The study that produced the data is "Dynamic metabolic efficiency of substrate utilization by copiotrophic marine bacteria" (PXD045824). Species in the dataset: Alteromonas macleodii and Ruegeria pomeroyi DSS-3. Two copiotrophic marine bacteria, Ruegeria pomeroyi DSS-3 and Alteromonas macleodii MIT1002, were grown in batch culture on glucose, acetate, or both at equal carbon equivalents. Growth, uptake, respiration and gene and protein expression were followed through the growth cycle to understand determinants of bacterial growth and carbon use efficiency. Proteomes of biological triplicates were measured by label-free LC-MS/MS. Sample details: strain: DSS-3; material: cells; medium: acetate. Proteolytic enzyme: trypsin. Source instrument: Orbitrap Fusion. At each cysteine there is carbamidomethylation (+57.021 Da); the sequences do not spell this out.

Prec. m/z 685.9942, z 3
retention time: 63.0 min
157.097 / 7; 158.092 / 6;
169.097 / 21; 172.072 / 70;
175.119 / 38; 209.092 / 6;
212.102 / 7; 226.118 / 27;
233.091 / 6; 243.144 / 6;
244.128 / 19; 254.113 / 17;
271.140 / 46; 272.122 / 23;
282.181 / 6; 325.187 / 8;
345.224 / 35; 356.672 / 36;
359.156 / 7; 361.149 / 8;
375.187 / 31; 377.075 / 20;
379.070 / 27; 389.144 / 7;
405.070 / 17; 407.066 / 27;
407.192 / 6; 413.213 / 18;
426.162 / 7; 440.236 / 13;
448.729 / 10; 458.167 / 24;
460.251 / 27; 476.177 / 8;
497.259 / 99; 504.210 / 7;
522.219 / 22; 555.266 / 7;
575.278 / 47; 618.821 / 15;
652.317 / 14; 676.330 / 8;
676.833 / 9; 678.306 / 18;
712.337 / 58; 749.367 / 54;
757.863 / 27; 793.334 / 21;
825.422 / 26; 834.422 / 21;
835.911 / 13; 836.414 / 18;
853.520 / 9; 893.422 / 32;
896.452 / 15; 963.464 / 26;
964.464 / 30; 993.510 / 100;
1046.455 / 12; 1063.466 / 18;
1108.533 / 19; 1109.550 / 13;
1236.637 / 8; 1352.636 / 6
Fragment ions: int. GV 157.10; y1-NH3 158.09; int. PA 169.10; b2 172.07; y1 175.12; a3 243.14; int. DK 244.13; b3-NH3 254.11; b3 271.14; int. GVD 272.12; int. PAL 282.18; y3 345.22; y6 2+ 356.67; int. DKD 359.16; int. YDK 407.19; y7 2+ 413.21; b5-NH3 426.16; y8 2+ 448.73; y4 460.25; y9 2+ 497.26; int. YDKD 522.22; y5 575.28; y11 2+ 618.82; y12 2+ 676.33; y12 2+ 13C 676.83; y6 712.34; y13 2+ 757.86; y7 825.42; y15 2+ 835.91; y15 2+ 13C 836.41; y16 2+ 893.42; y8 896.45; y9 993.51; b10 1063.47; y10 1108.53; y11 1236.64
Proposed sequence: NGVDGVYDKDPALHDDAVR
Match confidence: 99%
Modified residues: none
Elemental formula: C87H134N26O32
Theoretical neutral mass: 2054.9657 Da
Mass error: -2.4 ppm
Matched intensity: 66%
Protein: Uridylate kinase (pyrH, Q5LSV4)
Organism: Ruegeria pomeroyi
Neutral mass: 2054.961 Da
Residues the ladder does not order: N1-G2, G5-V6, A17-V18